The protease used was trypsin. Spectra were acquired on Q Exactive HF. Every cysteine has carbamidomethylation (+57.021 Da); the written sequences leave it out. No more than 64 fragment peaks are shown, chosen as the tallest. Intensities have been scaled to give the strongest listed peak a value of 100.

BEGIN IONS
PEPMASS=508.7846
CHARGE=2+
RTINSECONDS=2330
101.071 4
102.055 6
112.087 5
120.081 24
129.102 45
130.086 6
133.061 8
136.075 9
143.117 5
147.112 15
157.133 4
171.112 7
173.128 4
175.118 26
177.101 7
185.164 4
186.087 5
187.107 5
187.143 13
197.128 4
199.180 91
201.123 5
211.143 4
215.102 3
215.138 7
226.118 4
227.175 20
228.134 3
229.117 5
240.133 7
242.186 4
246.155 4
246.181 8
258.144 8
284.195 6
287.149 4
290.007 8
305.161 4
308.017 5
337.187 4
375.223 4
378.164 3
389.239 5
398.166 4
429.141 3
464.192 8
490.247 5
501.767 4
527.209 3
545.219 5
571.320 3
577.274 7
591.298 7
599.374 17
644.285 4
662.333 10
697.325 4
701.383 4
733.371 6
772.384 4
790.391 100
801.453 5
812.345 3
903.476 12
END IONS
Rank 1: IIGAATDEVK [firm]
Monoisotopic mass: 1015.5550 Da; Precursor mass error: -0.3 ppm; Share of listed intensity explained: 58%; Backbone bonds with an ion: 9 of 9; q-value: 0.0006; Peptide ends: one end was not made by the enzyme; Order not shown by the fragments: none
Assignments: y8 at 790.391; a2 at 199.180; y1-H2O at 129.102; b2 at 227.175; y1 at 147.112; y9 at 903.476; y6 at 662.333; y2 at 246.181; internal IG at 171.112; y5 at 591.298; b3 at 284.195; y7 at 733.371; y1-NH3 at 130.086; E immonium at 102.055; internal EV-CO at 201.123; internal IG-CO at 143.117; y4 at 490.247; internal EV at 229.117; y5-H2O^2 at 287.149; y8-H2O at 772.384; y3 at 375.223